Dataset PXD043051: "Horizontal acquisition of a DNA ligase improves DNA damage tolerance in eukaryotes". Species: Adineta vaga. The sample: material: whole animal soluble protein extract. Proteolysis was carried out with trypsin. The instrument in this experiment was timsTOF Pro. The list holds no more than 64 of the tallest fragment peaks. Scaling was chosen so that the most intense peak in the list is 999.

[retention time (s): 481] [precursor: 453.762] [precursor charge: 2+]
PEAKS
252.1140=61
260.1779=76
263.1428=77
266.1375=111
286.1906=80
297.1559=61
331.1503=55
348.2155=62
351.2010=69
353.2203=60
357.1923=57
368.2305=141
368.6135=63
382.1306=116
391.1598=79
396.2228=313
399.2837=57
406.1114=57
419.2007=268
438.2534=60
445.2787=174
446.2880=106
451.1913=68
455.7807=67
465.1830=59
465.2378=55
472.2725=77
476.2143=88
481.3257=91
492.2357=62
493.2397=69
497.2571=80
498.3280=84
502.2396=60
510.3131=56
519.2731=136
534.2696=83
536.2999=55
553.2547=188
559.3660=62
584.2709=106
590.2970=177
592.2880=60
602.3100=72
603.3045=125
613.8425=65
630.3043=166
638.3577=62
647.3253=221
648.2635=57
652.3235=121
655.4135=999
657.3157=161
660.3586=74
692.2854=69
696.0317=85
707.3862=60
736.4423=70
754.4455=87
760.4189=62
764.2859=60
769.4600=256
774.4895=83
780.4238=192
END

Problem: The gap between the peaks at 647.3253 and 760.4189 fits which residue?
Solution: A gap of 113.0936 fits leucine or isoleucine (L/I), residue mass 113.0841.

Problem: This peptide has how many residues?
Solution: Number of residues: 8.

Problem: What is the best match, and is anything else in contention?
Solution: HNPIGQIK
Certainty: 0.99

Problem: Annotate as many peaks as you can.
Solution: 252.1140 [b2+], 331.1503 [b3-H2O+], 396.2228 [int(PIGQ)], 445.2787 [y4+], 502.2396 [b5-NH3+], 519.2731 [b5+], 630.3043 [b6-NH3+], 647.3253 [b6+], 655.4135 [y6+], 760.4189 [b7+], 769.4600 [y7+]

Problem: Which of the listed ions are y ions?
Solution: y4, y6 and y7.